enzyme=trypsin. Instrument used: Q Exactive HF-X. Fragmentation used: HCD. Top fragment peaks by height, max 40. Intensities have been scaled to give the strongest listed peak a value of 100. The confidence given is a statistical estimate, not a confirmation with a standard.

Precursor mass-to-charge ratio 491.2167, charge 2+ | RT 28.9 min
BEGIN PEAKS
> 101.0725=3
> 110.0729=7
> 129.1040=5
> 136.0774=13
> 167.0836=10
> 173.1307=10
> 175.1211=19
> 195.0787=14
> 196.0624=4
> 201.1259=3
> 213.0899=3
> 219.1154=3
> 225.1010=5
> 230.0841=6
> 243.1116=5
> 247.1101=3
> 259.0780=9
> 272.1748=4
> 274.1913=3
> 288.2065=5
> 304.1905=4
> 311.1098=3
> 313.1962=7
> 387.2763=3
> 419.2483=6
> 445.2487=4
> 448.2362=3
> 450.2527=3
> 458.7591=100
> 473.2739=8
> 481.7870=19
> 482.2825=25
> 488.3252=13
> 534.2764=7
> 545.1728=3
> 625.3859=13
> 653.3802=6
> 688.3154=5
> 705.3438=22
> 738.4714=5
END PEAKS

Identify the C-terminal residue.
Residue: arginine (R).

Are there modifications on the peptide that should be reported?
Yes, the peptide bears oxidation on M2.

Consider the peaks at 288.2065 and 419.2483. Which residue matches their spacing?
Gap: 131.0418 | Match: methionine (M) | Residue mass: 131.0405

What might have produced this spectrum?
EM[Oxidation]GNDMIR [99%]

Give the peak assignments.
175.12 y1, 213.09 b2-CH4SO, 259.08 b2-H2O, 288.21 y2, 419.25 y3, 534.28 y4, 545.17 b5-H2O, 688.32 y6-NH3, 705.34 y6
Further peaks fit a co-eluting peptide: QNIHTIVR [z=2] - 243.11 b2, 274.19 y2, 387.28 y3, 488.33 y4, 625.39 y5, 738.47 y6